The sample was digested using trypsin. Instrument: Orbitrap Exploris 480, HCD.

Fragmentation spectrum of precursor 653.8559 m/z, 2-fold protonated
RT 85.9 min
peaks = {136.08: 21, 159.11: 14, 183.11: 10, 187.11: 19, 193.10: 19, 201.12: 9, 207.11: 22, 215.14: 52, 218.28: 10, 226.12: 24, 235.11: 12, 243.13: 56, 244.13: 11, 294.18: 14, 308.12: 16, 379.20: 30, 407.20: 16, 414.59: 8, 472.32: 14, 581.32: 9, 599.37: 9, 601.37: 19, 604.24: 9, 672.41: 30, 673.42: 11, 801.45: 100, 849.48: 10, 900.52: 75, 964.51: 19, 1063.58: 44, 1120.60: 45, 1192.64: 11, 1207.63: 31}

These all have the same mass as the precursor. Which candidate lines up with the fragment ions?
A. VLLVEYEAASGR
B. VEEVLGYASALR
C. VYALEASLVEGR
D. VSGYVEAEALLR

D, which is VSGYVEAEALLR. Ion types: b and y; matched: 1 for A, 1 for B, 1 for C and 11 for D.

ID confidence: high, 99%
Peak annotations: 136.08 Y immonium, 159.11 a(2), 187.11 b(2), 226.12 b(3)-18, 244.13 b(3), 308.12 int SGY, 379.20 a(4), 407.20 b(4), 472.32 y(4), 601.37 y(5), 672.41 y(6), 801.45 y(7), 900.52 y(8), 1063.58 y(9), 1120.60 y(10), 1207.63 y(11)